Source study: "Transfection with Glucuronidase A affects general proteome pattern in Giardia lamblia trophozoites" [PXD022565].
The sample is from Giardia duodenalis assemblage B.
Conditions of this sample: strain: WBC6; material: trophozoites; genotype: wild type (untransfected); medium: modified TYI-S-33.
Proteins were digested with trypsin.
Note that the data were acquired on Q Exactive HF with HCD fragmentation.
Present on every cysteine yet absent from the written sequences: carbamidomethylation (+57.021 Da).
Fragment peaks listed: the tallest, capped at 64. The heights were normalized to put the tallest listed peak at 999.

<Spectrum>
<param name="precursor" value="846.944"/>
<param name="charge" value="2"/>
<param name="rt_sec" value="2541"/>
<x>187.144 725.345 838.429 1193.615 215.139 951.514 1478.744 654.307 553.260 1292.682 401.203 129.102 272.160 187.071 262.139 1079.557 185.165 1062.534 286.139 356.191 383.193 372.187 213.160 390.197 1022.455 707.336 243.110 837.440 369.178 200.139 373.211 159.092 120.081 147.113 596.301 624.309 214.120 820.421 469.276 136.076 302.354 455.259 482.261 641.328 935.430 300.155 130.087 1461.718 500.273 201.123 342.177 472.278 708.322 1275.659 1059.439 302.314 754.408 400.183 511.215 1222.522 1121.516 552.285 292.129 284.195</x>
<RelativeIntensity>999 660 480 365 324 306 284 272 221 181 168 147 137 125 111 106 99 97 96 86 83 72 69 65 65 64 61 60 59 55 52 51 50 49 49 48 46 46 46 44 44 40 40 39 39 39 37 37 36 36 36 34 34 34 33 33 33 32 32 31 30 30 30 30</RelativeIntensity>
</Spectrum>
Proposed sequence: TIGEVNQLIATYQDK
Conf.: very high, 99%
Modifications: none
Molecular formula: C74H121N19O26
Explained intensity: 84%
Bond coverage: 12 of 14
Measured neutral mass: 1691.873 Da
Residues whose order the peaks leave open: T1-I2, N6-Q7
Peak annotations: 187.144 a2, 725.345 y6, 838.429 y7, 1193.615 y10, 215.139 b2, 951.514 y8, 1478.744 y13, 654.307 y5, 553.260 y4, 1292.682 y11, 401.203 b4, 129.102 y1-H2O, 272.160 b3, 187.071 internal GE, 262.139 y2, 286.139 internal GEV, 356.191 internal NQL, 383.193 b4-H2O, 372.187 y3-H2O, 390.197 y3, 707.336 y6-H2O, 243.110 internal NQ, 837.440 b8-H2O, 147.113 y1, 596.301 b6-H2O, 214.120 internal VN, 820.421 y7-H2O, 469.276 internal NQLI, 136.076 immonium Y, 455.259 internal VNQL, 482.261 b5-H2O, 300.155 internal IGE, 130.087 y1-NH3, 1461.718 y13-NH3, 500.273 b5, 342.177 internal VNQ, 472.278 a5, 708.322 y6-NH3, 1275.659 y11-NH3, 400.183 internal GEVN, 292.129 internal YQ